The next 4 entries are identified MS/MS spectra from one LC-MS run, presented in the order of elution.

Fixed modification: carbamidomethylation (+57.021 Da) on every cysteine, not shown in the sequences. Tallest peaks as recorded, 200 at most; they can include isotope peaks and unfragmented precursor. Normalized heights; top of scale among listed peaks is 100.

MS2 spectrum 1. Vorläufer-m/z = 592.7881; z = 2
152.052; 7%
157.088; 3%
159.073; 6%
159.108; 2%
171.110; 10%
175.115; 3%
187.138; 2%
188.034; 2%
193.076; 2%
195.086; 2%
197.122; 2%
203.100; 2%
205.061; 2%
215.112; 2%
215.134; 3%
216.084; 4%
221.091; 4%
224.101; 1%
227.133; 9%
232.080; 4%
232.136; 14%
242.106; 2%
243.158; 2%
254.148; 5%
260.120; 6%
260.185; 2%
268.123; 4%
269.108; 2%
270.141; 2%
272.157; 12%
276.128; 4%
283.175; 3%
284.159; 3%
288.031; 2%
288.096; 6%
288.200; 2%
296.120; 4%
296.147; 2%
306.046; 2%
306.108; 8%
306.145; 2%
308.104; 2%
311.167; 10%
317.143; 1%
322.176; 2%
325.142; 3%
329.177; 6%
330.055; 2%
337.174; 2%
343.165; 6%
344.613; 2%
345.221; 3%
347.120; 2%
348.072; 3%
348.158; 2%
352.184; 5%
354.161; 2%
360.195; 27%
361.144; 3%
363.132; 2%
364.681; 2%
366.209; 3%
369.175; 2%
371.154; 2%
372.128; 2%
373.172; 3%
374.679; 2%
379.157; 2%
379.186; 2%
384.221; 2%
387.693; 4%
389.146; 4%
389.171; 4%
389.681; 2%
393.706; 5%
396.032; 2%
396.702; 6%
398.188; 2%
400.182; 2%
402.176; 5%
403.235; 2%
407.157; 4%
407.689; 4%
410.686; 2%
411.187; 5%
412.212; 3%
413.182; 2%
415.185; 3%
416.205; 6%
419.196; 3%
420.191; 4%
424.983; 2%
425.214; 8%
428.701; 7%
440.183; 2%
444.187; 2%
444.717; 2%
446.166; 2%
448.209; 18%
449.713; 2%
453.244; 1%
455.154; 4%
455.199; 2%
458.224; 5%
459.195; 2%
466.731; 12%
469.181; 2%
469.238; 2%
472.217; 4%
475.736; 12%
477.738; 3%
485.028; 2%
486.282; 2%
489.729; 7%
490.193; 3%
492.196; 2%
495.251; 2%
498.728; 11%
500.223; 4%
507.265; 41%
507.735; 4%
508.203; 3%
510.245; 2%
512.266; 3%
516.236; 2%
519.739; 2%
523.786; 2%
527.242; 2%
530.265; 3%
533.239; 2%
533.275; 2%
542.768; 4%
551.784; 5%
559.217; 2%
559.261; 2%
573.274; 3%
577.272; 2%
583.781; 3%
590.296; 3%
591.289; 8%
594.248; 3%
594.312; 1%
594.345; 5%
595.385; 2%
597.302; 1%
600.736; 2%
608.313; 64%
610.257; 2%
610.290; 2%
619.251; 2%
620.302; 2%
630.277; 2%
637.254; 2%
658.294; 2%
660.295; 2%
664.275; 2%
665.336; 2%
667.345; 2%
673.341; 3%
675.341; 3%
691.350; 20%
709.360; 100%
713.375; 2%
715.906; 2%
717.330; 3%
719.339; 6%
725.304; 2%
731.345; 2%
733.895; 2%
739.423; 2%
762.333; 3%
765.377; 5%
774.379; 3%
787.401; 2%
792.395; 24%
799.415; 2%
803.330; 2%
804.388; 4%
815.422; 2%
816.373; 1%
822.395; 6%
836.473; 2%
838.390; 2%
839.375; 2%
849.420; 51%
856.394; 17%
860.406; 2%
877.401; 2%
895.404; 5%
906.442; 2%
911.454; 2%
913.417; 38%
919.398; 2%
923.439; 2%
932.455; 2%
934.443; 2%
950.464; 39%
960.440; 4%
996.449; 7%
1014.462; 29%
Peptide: GITGM[+15.9949]TTFQGR
Confidence: firm
Explained intensity: 58%; Bond coverage: 9 of 10; Order taken from the database: G1-I2
Peak labels:
709.360	y6
608.313	y5
849.420	y8-CH4SO
507.265	y4
950.464	y9-CH4SO
913.417	y8
1014.462	y9
360.195	y3
792.395	y7-CH4SO
691.350	y6-H2O
448.209	y8-H2O++
856.394	y7
232.136	y2
272.157	b3
475.736	y9-CH4SO++
498.728	y9-H2O++
311.167	b4-H2O
171.110	b2
306.108	TGM[+15.9949] internal
996.449	y9-H2O
428.701	y7++
329.177	b4
343.165	y3-NH3
396.702	y7-CH4SO++
254.148	b3-H2O
895.404	y8-H2O
420.191	y7-NH3++
407.157	TGM[+15.9949]T internal
507.735	y9++
590.296	y5-H2O
583.781	prec-H2O++
419.196	ITGM[+15.9949] internal
175.115	y1
660.295	b7-H2O
839.375	y7-NH3
838.390	y7-H2O
203.100	TT internal
296.147	y5-NH3++
205.061	GM[+15.9949] internal
215.112	y2-NH3

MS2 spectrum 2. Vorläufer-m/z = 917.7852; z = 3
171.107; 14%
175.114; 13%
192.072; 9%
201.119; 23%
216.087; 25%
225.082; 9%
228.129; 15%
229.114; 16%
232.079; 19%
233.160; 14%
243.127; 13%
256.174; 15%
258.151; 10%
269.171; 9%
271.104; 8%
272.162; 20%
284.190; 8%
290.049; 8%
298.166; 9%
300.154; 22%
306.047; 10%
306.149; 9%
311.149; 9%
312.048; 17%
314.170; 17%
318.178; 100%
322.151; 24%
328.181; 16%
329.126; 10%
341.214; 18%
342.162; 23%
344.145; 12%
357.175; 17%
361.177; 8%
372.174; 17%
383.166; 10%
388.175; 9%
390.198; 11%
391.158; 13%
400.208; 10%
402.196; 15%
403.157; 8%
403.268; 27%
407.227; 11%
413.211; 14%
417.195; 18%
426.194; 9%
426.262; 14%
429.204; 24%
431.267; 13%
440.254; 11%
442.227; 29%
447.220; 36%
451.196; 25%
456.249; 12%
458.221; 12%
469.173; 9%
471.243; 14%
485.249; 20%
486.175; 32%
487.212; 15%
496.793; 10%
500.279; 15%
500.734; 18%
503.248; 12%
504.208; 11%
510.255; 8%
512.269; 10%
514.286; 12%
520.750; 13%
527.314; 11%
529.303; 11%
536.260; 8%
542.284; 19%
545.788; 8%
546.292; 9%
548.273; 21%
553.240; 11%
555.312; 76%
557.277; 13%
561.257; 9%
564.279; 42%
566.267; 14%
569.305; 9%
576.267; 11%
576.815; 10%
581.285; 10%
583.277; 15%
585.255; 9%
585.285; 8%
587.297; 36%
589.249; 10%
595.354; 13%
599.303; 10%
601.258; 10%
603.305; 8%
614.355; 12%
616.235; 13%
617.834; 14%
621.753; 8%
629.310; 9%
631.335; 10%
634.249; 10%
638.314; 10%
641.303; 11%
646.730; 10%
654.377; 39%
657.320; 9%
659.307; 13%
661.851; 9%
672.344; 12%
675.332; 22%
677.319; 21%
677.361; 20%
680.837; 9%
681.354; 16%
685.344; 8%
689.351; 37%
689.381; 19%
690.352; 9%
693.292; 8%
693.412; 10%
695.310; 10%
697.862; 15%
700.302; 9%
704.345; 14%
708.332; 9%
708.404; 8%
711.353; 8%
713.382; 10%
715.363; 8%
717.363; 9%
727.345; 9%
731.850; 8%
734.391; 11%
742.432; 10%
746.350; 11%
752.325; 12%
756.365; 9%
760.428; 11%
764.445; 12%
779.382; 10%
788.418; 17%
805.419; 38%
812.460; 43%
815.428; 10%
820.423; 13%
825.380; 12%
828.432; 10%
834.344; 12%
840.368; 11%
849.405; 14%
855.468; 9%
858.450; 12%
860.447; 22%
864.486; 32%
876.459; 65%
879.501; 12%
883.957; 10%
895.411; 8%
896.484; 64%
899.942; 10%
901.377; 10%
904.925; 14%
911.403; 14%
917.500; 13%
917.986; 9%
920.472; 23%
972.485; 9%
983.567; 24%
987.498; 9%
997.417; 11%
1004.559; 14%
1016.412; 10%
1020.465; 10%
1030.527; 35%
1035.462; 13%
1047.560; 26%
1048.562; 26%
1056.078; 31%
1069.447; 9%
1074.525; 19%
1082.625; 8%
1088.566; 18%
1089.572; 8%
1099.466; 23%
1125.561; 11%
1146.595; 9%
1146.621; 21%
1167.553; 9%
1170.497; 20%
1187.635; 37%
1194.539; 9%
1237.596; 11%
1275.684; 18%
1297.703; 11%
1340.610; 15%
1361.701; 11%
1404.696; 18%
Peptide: LADELGVTNNASILGLAGMAFQM[+15.9949]GEGR
Confidence: good
Explained intensity: 8%; Bond coverage: 12 of 26; Order taken from the database: L1-D3, V7-I13, G15-L16, G18-M19, Q22-G24, E25-R27
Peak labels:
429.204	b4
1099.466	y10
300.154	b3
1170.497	y11
272.162	a3
542.284	b5
1340.610	y13
911.403	y8
1035.462	y10-CH4SO
514.286	a5
840.368	y7
599.303	b6
581.285	b6-H2O
1167.553	b12-H2O
727.345	y14++
693.292	y6
361.177	y3

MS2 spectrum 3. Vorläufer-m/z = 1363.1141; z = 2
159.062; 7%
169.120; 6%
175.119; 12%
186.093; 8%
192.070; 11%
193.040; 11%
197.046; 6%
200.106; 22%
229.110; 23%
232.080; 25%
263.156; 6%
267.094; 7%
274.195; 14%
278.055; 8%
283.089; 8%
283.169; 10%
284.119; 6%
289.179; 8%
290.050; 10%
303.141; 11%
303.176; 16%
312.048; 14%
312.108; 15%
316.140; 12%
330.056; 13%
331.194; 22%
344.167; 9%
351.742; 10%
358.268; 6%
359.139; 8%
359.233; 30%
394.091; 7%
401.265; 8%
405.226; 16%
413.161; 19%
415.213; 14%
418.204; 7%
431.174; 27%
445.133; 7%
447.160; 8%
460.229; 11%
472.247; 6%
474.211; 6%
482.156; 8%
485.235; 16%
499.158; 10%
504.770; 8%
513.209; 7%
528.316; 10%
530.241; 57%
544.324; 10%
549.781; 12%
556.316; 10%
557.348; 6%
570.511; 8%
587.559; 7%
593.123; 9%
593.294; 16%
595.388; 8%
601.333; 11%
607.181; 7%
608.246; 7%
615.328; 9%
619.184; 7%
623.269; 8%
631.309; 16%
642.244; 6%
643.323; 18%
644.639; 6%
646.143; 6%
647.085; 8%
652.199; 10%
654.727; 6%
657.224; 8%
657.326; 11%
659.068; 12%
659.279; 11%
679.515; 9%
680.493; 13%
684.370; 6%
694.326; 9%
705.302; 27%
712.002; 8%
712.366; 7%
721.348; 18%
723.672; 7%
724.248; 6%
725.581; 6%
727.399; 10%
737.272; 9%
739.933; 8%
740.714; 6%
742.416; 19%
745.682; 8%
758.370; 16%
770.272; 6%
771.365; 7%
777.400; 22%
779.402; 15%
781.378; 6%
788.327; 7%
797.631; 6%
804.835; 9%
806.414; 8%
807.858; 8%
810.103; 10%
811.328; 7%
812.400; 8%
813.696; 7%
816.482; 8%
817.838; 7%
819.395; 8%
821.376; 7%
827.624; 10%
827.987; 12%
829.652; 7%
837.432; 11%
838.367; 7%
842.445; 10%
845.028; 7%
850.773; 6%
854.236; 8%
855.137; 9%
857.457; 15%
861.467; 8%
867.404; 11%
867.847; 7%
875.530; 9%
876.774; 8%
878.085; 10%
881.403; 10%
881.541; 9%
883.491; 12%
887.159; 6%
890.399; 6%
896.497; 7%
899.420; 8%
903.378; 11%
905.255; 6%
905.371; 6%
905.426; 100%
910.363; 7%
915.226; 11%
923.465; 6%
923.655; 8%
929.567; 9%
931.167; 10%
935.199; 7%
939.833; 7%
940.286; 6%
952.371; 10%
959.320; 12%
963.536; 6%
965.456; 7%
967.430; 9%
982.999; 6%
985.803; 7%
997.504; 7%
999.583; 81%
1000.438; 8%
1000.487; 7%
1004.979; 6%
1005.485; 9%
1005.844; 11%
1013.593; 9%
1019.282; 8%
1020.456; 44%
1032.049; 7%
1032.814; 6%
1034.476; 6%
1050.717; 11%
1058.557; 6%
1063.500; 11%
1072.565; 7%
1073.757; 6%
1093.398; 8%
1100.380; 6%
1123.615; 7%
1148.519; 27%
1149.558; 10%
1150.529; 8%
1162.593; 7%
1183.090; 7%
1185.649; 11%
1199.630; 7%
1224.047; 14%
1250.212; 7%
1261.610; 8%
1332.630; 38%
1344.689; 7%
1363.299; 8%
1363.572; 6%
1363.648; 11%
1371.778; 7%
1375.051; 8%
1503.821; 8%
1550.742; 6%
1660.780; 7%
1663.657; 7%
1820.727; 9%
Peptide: DISDVLDFCDGGVAIQDPSQGMMVR
Confidence: firm
Explained intensity: 20%; Bond coverage: 14 of 24; Order taken from the database: D1-D4, D10-V13, D17-S19, G21-M22, M23-V24
Peak labels:
905.426	b8
530.241	b5
1020.456	y9
1332.630	y12
431.174	b4
1148.519	y10
413.161	b4-H2O
721.348	y6
643.323	b6
405.226	y3
758.370	b7
593.294	y5
175.119	y1
615.328	a6
1261.610	y11
1660.780	y16

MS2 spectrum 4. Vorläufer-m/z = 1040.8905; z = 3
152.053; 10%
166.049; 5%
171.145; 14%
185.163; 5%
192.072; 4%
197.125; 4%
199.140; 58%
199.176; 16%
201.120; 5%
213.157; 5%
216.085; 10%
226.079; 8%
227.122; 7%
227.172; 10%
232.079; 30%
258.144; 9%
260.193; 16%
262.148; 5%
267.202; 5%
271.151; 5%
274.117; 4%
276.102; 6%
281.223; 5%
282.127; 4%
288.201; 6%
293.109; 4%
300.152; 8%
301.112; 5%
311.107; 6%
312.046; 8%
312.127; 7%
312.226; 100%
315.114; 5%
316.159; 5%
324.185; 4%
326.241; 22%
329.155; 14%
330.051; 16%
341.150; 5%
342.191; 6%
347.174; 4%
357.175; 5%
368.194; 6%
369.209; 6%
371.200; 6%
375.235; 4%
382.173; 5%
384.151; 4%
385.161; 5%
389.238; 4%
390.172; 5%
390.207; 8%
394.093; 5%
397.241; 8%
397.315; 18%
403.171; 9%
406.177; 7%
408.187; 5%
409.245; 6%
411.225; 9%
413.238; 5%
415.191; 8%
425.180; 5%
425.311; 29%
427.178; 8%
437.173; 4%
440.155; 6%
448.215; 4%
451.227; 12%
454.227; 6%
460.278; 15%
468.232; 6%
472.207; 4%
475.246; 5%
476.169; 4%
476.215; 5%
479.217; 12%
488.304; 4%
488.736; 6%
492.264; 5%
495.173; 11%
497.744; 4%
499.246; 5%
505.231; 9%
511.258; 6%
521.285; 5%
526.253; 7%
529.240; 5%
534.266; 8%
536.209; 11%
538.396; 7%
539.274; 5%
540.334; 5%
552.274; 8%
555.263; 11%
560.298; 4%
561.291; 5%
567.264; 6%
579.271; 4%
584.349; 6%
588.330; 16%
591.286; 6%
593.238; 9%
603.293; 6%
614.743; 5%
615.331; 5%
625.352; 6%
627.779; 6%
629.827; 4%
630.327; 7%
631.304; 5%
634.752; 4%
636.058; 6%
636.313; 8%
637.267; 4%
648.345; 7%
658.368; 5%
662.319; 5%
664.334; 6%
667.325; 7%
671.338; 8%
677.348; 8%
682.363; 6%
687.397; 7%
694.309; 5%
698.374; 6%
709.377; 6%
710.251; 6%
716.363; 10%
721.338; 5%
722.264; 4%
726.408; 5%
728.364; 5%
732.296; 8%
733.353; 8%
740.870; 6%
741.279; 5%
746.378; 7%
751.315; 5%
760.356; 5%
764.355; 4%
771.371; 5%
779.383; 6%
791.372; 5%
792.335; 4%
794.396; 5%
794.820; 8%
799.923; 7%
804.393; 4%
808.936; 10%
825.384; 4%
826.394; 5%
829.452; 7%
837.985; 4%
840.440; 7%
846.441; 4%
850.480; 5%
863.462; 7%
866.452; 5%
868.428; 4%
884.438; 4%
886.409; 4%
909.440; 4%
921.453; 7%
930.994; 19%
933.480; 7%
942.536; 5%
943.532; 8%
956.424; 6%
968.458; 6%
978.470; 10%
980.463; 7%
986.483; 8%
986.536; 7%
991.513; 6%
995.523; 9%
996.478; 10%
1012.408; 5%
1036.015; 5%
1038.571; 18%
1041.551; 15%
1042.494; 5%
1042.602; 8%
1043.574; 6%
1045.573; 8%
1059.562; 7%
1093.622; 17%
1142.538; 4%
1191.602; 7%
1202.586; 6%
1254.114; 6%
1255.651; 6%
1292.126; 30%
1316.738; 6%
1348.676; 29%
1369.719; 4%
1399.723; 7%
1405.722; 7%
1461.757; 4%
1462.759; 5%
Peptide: VVLIISDYEVEPFHYTLTNSLVQAELK
Confidence: good
Explained intensity: 27%; Bond coverage: 13 of 26; Order taken from the database: S6-V10, P12-F13, H14-Y15, T16-L21, L26-K27
Peak labels:
312.226	b3
199.140	b2
1292.126	y22++
1348.676	y23++
425.311	b4
326.241	VLI internal
930.994	y16++
397.315	a4
588.330	y5
260.193	y2
460.278	y4
171.145	a2
495.173	SDYE internal
808.936	y14++
995.523	y17++
538.396	b5
799.923	y14-H2O++
687.397	y6
1316.738	y12
1462.759	y13-NH3
1461.757	y25++
389.238	y3

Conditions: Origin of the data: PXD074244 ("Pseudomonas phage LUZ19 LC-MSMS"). Sample: Pseudomonas phage LUZ19. For digestion, trypsin was used. Mass spectrometer: impact II.